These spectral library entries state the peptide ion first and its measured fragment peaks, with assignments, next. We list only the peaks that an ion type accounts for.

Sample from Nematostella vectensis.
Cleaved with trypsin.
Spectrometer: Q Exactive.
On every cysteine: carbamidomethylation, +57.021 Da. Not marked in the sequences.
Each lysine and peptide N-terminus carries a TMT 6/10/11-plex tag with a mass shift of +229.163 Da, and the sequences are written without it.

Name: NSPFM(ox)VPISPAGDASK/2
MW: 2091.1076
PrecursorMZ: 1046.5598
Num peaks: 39
120.080 57 imm(F)
230.169 86 intact tag
245.127 5 internal-PF
298.174 6 internal-PIS
316.217 12 a1
341.144 5 internal-PAGD
344.212 45 b1
376.274 32 y1
392.162 8 internal-PFM(ox)
403.249 29 a2
413.234 3 b2-H2O
431.243 65 b2
463.305 26 y2
479.195 5 internal-SPFM(ox)
491.231 6 internal-PFM(ox)V
510.287 3 b3-H2O
534.343 75 y3
647.369 36 a4
675.363 28 b4
706.390 18 y5
758.400 55 b5-CH4SO
777.426 3 y6
822.398 33 b5
856.467 3 y7-H2O
857.468 56 b6-CH4SO
874.479 72 y7
893.471 11 a6
921.468 24 b6
961.511 38 y8
1014.557 18 parent-CH4SO^2+
1067.609 7 b8-CH4SO
1074.592 5 y9
1131.602 4 b8
1153.639 4 y10-H2O
1154.637 9 b9-CH4SO
1171.647 100 y10
1270.713 8 y11
1353.750 3 y12-CH4SO
1597.866 4 y14-CH4SO
Conf.: 0.99

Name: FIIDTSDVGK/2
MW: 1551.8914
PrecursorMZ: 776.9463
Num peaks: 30
120.080 5 imm(F)
229.116 2 internal-ID
230.167 100 intact tag
349.239 17 a1
376.271 18 y1
377.234 59 b1
433.292 28 y2
462.322 9 a2
490.317 43 b2
532.359 42 y3
575.405 4 a3
603.399 19 b3
647.385 8 y4
718.424 41 b4
734.415 11 y5
767.937 10 parent-H2O^2+
817.449 2 y6-H2O
819.473 7 b5
835.461 32 y6
906.498 2 b6
932.476 2 y7-H2O
950.487 20 y7
1003.517 3 b7-H2O
1021.528 31 b7
1045.559 1 y8-H2O
1063.570 22 y8
1092.595 2 a8
1120.594 9 b8
1176.652 14 y9
1177.617 4 b9
Conf.: 0.99